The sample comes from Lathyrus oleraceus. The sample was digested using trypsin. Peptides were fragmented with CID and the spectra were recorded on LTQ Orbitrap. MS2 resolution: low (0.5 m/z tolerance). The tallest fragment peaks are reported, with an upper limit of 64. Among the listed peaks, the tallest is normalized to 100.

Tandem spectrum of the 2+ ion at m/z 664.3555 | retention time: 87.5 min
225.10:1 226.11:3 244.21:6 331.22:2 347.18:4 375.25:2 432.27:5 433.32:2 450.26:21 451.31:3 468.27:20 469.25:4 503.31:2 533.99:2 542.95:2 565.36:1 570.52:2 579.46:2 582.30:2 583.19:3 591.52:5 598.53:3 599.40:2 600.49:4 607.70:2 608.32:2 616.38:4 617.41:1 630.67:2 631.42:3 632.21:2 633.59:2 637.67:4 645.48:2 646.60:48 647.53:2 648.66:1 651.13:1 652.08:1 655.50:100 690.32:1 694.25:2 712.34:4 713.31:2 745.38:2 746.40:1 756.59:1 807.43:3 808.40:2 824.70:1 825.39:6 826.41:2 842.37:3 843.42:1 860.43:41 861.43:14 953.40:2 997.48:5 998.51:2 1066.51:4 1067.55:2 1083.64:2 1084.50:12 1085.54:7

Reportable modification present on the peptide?
No, there is none to report.

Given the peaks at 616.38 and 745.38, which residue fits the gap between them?
Delta = 129.00; match: glutamate (E) (residue mass 129.04).

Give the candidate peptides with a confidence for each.
LGGFKIEDHSPK (99%)

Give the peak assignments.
[(244.21, "y2"), (331.22, "y3"), (468.27, "y4"), (583.19, "y5"), (712.34, "y6"), (825.39, "y7"), (953.40, "y8"), (579.46, "y10^2+"), (616.38, "b6"), (745.38, "b7"), (860.43, "b8"), (997.48, "b9"), (1084.50, "b10"), (226.11, "y2-H2O"), (450.26, "y4-H2O"), (807.43, "y7-H2O"), (842.37, "b8-H2O"), (1066.51, "b10-H2O"), (347.18, "a4"), (655.50, "prec-H2O^2+"), (469.25, "y4 M+1"), (617.41, "b6 M+1"), (713.31, "y6 M+1"), (746.40, "b7 M+1"), (826.41, "y7 M+1"), (861.43, "b8 M+1"), (998.51, "b9 M+1"), (1085.54, "b10 M+1")]